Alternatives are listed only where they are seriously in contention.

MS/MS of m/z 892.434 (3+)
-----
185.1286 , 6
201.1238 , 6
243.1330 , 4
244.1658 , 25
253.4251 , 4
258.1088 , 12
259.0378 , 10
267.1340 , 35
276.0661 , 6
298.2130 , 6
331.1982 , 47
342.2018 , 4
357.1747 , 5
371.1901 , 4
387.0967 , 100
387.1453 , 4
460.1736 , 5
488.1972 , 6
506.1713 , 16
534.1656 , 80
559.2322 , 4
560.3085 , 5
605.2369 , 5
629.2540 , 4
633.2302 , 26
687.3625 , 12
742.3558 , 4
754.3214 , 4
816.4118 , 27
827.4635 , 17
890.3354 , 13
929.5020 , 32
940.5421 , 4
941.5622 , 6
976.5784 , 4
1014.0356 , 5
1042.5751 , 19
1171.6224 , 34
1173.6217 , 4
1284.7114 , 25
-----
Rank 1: C[+39.9949]DQFVQEYGPALIEILEQEVSPK (confidence 75%)
Marked peaks: int(AL) 185.1286; int(IE) 243.1330; y2 244.1658; int(QE) 258.1088; b2 259.0378; int(ALI) 298.2130; y3 331.1982; int(VQE) 357.1747; int(LEQ) 371.1901; b3 387.0967; a4 506.1713; b4 534.1656; a5 605.2369; b5 633.2302; y6 687.3625; y7 816.4118; b7 890.3354; y8 929.5020; y9 1042.5751; y10 1171.6224; y11 1284.7114

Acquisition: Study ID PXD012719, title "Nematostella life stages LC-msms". Organism(s): Nematostella vectensis. enzyme=trypsin. Data were collected on Q Exactive. Fragment m/z values are singly charged equivalents where a charge could be assigned, and as recorded otherwise.